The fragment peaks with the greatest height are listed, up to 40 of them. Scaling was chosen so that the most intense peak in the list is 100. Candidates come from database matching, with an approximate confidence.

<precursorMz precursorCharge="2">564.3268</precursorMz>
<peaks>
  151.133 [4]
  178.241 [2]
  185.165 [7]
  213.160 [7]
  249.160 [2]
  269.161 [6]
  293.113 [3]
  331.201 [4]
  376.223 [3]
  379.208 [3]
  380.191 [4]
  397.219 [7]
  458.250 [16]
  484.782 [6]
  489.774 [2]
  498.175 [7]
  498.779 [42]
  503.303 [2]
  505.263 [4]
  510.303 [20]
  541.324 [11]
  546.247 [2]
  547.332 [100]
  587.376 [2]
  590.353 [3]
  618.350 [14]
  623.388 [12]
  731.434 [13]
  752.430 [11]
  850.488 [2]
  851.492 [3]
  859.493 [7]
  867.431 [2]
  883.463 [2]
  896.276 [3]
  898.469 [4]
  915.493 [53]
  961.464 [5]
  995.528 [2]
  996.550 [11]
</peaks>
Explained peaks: 269.161 y2+ +HI, 397.219 y3+ +Q, 510.303 y4+ +L, 623.388 y5+ +L, 752.430 y6+ +E, 915.493 y7+ +Y, 458.250 y7++, 213.160 b2+ +VL, 376.223 b3+ +Y, 505.263 b4+ +E, 618.350 b5+ +L, 731.434 b6+ +L, 859.493 b7+ +Q, 996.550 b8+ +H, 498.779 b8++, 379.208 y3-H2O+, 380.191 y3-NH3+, 898.469 y7-NH3+, 489.774 b8-H2O++, 185.165 a2+, 590.353 a5+, 293.113 int. YE
Match: VLYELLQHI, 0.99
Modifications: none; Precursor error: +0.4 ppm; Bonds covered: 7 of 8; Taxon: Homo sapiens; Residues the ladder does not order: V1-L2

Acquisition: Origin (species): Homo sapiens. Conditions of this sample: material: CD34-enriched hematopoietic progenitor cells from mobilized blood; clinical group: benign (no hematological malignancy); extract: HLA class I peptides (W6/32 immunoaffinity); method: nano-LC-MS/MS, Orbitrap Fusion Lumos, CID, positive. No protease was used to prepare these peptides. Note that fragmentation was by CID.